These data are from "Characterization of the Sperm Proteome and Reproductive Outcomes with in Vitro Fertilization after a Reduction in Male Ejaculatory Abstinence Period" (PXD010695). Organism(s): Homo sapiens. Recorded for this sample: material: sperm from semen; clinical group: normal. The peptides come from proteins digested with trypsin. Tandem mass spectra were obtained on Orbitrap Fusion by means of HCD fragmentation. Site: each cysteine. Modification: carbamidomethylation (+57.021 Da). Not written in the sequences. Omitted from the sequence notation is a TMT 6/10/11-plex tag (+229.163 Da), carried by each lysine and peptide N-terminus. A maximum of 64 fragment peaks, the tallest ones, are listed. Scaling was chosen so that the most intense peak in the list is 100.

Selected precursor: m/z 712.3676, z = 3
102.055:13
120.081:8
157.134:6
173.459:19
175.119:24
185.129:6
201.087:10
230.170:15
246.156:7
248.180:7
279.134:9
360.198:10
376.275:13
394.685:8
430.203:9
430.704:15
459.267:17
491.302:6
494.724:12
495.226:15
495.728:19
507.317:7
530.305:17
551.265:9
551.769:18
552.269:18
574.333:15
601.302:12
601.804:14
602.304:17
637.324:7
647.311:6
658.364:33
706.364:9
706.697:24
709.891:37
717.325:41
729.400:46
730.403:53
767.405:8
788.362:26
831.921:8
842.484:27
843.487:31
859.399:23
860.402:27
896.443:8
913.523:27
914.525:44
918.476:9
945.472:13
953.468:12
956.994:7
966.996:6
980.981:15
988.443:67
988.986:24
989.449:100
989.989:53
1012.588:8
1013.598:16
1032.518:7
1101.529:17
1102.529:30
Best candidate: unassigned
Observed mass: 2134.081 Da